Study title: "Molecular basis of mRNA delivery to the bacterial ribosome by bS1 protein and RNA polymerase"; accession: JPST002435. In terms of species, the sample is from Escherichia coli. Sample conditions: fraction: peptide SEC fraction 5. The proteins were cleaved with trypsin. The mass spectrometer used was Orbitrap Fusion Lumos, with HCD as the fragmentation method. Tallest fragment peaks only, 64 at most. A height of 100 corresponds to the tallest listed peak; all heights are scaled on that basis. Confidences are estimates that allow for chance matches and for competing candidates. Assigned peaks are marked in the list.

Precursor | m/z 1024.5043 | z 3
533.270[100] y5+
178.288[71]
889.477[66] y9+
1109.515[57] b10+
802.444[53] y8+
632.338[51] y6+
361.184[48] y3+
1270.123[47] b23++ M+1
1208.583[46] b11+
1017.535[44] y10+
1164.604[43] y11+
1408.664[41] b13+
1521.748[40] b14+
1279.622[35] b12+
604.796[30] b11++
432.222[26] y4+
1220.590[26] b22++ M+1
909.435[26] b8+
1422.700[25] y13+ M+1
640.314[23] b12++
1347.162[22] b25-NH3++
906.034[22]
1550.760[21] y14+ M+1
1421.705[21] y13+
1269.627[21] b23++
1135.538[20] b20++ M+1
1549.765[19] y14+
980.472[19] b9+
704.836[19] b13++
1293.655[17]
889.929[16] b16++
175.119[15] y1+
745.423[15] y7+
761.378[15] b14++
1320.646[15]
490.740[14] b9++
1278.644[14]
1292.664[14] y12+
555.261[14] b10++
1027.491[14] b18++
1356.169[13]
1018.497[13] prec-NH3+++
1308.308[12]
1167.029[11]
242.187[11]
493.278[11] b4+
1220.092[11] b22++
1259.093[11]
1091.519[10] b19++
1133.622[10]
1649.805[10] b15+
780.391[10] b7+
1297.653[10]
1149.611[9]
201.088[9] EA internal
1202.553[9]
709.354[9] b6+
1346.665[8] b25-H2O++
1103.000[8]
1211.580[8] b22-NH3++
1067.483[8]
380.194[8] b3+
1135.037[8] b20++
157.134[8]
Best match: HEIISEAEAEVAEIQEQFQSGLVTAGER selected as M+1 - 90%
Mods: none
Formula: C131H208N36O49
Intensity explained: 82%
Residues the ladder does not order: H1-I3, S5-E6, G26-E27